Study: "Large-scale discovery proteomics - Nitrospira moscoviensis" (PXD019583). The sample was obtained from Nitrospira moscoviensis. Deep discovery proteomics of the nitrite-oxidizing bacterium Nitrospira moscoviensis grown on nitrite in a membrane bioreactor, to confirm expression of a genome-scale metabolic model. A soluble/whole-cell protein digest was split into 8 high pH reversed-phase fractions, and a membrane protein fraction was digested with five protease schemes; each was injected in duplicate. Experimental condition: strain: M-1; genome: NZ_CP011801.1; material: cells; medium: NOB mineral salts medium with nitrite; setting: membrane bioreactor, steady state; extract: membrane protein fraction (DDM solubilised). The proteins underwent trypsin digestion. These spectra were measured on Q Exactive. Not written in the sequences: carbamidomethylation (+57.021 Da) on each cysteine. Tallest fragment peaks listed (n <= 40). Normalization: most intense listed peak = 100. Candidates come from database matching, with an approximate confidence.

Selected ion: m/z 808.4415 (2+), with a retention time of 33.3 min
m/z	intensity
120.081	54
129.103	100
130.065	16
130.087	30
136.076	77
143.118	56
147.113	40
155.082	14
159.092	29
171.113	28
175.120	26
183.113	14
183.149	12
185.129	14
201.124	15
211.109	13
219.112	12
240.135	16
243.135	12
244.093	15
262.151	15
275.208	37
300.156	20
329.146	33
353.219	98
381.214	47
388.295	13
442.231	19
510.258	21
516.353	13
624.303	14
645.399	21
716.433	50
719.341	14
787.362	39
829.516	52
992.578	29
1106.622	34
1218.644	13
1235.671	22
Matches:
1) [-17.0265]-QVGLENYLAEQIKK (prob. 0.99)
Modifications: cyclisation to pyroglutamate on the N-terminus | Elemental formula: C73H118N18O23 | Calculated mass: 1614.8617 Da | Share of listed intensity explained: 83% | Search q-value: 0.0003 | Precursor neutral mass: 1614.868 Da | Order not fixed by the main ion series: Q1-V2, G3-L4
Matched peaks: y1-H2O (129.103); a4 (353.219); Imm-Y (136.076); GL-CO internal (143.118); y7 (829.516); y6 (716.433); b4 (381.214); y1 (147.113); b7 (787.362); y2 (275.208); y9 (1106.622); AEQ internal (329.146); y1-NH3 (130.087); y8 (992.578); GL internal (171.113); y10 (1235.671); b5 (510.258); y5 (645.399); GLE internal (300.156); LAEQ internal (442.231); a3 (240.135); EN internal (244.093); a2 (183.113); LA internal (185.129); b6 (624.303); y4 (516.353); y3 (388.295); y10-NH3 (1218.644); b2 (211.109); LE internal (243.135)